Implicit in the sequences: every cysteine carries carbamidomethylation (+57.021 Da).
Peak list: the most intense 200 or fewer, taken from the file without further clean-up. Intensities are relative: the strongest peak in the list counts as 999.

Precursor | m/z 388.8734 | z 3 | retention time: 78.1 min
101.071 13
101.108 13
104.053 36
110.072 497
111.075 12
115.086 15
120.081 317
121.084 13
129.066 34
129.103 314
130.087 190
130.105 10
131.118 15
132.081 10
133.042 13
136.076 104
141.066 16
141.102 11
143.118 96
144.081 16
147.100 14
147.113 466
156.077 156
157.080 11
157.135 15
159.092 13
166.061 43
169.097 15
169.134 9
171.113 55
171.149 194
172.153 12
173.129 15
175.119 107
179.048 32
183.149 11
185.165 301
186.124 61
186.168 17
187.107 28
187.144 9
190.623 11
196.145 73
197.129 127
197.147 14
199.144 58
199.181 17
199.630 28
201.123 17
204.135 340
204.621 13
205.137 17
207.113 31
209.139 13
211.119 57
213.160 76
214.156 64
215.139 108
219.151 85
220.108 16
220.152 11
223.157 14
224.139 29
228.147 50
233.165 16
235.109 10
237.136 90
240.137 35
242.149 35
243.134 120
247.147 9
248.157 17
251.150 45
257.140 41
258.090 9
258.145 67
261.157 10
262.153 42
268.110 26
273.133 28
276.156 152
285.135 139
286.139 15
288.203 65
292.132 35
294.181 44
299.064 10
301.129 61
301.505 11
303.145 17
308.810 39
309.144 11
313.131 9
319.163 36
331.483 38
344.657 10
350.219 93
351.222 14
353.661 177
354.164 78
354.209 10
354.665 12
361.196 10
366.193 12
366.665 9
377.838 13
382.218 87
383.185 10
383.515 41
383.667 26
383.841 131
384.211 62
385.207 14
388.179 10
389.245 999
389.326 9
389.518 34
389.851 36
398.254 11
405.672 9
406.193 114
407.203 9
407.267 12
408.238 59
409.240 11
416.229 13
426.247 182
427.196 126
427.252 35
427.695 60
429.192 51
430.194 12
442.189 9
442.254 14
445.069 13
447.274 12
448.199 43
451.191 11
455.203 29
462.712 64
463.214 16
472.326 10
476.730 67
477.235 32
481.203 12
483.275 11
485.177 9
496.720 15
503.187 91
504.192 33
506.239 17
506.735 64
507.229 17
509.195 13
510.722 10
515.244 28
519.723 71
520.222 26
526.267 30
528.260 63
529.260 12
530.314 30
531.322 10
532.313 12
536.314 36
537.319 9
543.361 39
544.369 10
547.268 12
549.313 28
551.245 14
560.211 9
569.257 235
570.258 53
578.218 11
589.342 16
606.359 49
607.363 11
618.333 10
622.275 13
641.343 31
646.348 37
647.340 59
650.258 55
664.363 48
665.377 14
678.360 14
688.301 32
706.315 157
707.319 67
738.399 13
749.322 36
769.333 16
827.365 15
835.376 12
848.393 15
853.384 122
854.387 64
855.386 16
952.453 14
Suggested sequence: IVVFHYSDGK
How sure: 99%
Molecular formula: C55H81N13O15 | Precursor error: +0.7 ppm | Source protein: DNA damage-binding protein 1 (DDB1, Q805F9) | Protein's organism: Gallus gallus | Order taken from the database: none
Ions assigned: 101.108 = imm(K) | 110.072 = imm(H) | 111.075 = imm(H) 13C | 120.081 = imm(F) | 121.084 = imm(F) 13C | 129.103 = y1-18 | 130.087 = y1-17 | 130.105 = y1-18 13C | 136.076 = imm(Y) | 147.113 = y1 | 171.149 = int(VV-28) | 172.153 = int(VV-28) 13C | 185.165 = a2 | 186.124 = y2-18 | 186.168 = a2 13C | 187.107 = y2-17 | 199.144 = int(VV) | 204.135 = y2 | 205.137 = y2 13C | 213.160 = b2 | 273.133 = int(HY-28) | 285.135 = y5^2+ | 301.129 = int(HY) | 319.163 = y3 | 344.657 = y6-18^2+ | 353.661 = y6^2+ | 354.164 = y6^2+ 13C | 354.665 = y6^2+ 13C2 | 406.193 = y4 | 427.196 = y7^2+ | 427.695 = y7^2+ 13C | 448.199 = int(FHY) | 476.730 = y8^2+ | 477.235 = y8^2+ 13C | 483.275 = int(VVFH) | 503.187 = int(HYSD) | 504.192 = int(HYSD) 13C | 526.267 = y9^2+ | 547.268 = int(VFHY) | 551.245 = y5-18 | 569.257 = y5 | 570.258 = y5 13C | 688.301 = y6-18 | 706.315 = y6 | 707.319 = y6 13C | 835.376 = y7-18 | 853.384 = y7 | 854.387 = y7 13C | 855.386 = y7 13C2 | 952.453 = y8

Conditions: Digestion enzyme: trypsin. Instrument and fragmentation method: Q Exactive, HCD.